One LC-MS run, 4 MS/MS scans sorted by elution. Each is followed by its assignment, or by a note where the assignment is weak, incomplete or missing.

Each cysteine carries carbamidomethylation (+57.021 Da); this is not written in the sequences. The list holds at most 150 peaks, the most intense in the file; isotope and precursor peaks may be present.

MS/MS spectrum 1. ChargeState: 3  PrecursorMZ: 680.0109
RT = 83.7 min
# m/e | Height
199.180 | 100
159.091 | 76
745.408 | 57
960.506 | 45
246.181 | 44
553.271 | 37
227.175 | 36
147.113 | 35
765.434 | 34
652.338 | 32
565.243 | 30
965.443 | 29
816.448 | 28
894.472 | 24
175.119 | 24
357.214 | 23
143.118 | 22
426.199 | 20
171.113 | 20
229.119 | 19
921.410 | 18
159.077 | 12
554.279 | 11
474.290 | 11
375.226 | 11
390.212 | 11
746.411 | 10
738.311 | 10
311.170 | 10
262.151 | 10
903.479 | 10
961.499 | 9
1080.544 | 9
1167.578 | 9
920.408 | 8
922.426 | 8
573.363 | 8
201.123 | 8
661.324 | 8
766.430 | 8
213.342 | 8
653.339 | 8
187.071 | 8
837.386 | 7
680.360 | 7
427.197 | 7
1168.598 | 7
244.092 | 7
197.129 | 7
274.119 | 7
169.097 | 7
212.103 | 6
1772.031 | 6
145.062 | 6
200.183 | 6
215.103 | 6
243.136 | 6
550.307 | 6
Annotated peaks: -
Possible identities: unassigned
Observed mass: 2037.011 Da

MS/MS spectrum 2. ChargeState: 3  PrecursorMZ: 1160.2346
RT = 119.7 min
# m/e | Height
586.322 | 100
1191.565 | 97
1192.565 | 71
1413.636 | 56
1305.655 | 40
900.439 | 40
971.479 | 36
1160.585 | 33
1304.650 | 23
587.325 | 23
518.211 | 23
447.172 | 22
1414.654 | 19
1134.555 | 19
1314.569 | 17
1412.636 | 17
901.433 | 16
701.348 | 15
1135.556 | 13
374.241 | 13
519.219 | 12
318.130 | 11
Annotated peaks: -
Possible identities: no peptide assigned
Observed mass: 3477.682 Da

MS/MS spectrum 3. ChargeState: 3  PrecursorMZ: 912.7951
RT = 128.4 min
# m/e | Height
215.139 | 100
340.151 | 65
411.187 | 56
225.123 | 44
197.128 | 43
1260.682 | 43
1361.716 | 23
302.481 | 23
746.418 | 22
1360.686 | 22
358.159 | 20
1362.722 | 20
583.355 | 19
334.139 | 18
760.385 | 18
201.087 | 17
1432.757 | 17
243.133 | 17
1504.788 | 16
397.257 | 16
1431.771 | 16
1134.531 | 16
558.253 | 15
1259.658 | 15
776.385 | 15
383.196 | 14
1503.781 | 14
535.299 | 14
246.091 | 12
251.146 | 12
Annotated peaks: -
Possible identities: unassigned
Observed mass: 2735.363 Da
Seems to contain ions of: ELDAFLAETLEAATADDVLYSVHLK (3+, m/z 912.13): b2 243.133, b3 358.159, y3 397.257, y5 583.355, y6 746.418, b7 760.385, y11 1259.658

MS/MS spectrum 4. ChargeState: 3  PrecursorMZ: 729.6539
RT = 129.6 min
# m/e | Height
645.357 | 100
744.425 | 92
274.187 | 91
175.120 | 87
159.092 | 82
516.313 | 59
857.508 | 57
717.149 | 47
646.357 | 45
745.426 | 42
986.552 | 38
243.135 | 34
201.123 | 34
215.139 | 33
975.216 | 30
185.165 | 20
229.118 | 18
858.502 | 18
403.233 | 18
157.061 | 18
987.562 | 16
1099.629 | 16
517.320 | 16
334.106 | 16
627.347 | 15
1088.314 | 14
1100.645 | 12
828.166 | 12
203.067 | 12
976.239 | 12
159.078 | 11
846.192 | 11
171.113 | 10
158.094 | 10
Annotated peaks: -
Possible identities: unknown
Observed mass: 2185.940 Da

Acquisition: Sample from Microbacterium sp. Sample details: strain: HG3. Enzymatic digestion was performed using trypsin. MS used: Q Exactive HF.